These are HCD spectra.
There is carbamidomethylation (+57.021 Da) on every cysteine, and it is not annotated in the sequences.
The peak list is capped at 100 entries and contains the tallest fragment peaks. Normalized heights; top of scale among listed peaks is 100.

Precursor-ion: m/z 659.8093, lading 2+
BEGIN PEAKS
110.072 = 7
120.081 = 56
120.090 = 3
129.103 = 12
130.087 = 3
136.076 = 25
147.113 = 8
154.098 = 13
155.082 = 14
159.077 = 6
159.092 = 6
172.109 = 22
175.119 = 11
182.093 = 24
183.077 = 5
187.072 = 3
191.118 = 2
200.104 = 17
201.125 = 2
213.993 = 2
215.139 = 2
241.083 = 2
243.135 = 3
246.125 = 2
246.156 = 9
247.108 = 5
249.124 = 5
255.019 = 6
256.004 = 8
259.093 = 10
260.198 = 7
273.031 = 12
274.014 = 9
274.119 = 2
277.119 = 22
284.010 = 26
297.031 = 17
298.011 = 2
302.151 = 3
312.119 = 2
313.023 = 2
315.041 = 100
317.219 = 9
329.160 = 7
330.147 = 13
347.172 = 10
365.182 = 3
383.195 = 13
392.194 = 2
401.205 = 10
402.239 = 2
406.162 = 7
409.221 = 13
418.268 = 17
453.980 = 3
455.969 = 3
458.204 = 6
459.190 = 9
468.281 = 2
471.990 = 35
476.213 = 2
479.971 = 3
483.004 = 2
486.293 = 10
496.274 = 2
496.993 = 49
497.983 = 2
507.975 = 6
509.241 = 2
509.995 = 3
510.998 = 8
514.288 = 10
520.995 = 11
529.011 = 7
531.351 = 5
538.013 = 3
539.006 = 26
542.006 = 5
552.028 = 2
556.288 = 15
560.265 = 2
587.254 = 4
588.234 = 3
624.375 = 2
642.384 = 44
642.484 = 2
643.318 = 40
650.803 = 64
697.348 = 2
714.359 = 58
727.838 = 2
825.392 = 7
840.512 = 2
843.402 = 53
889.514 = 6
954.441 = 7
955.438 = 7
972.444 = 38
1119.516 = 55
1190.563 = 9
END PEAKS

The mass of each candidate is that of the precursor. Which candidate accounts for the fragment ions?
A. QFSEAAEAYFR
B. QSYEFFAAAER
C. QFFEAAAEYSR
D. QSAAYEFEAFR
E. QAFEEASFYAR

E
Matched b and y ions per candidate: 3 for A, 2 for B, 2 for C, 2 for D and 13 for E.

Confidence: 0.99
Fragment ions:
120.081 imm F
136.076 imm Y
159.077 internal AS
172.109 a2
175.119 y1
182.093 b2-H2O
183.077 b2-NH3
200.104 b2
241.083 internal EE-H2O
246.156 y2
249.124 internal FE-CO
259.093 internal EE
277.119 internal FE
329.160 b3-H2O
330.147 b3-NH3
347.172 b3
392.194 y3-NH3
406.162 internal FEE
409.221 y3
458.204 b4-H2O
459.190 b4-NH3
476.213 b4
556.288 y4
560.265 y9^2
587.254 b5-H2O
588.234 b5-NH3
643.318 y5
650.803 precursor-H2O^2
714.359 y6
825.392 y7-H2O
843.402 y7
954.441 y8-H2O
955.438 y8-H2O M+1
972.444 y8
1119.516 y9